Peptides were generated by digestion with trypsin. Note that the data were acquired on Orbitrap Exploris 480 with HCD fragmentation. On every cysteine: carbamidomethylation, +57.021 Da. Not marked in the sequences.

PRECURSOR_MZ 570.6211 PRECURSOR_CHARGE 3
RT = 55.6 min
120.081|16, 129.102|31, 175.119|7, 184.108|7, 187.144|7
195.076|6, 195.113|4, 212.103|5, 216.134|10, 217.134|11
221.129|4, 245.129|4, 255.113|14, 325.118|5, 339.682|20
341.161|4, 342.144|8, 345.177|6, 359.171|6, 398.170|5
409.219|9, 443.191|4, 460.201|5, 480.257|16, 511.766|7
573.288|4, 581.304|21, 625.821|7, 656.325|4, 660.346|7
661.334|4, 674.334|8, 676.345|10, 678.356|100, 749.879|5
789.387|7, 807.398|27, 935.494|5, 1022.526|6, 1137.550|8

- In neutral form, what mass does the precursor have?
  A neutral mass of 1708.841 Da follows from (m/z − 1.00728) × 3.

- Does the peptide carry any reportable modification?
  No modification to report.

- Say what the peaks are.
  - y1 +R, 175.119
- y3 +SF, 409.219
- y4 +A, 480.257
- y5 +T, 581.304
- y6 +P, 678.356
- y6++, 339.682
- y7 +E, 807.398
- y8 +K, 935.494
- y9 +S, 1022.526
- y9++, 511.766
- y10 +D, 1137.550
- y11++ +L, 625.821
- y12++ +T, 676.345
- y13++ +F, 749.879
- b2 +NP, 212.103
- b3 +F, 359.171
- y6-H2O, 660.346
- y6-NH3, 661.334
- y7-H2O, 789.387
- b2-NH3, 195.076
- b3-H2O, 341.161
- b3-NH3, 342.144
- b4-NH3, 443.191
- a2, 184.108
- SK internal, 216.134
- PF-CO internal, 217.134
- PF internal, 245.129
- SKE internal, 345.177
- DSKE internal, 460.201
- Imm-F, 120.081

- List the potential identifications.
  {"NPFTLDSKEPTASFR": 0.99}

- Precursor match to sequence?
  By calculation the m/z is 570.6213, which means an error of -0.3 ppm.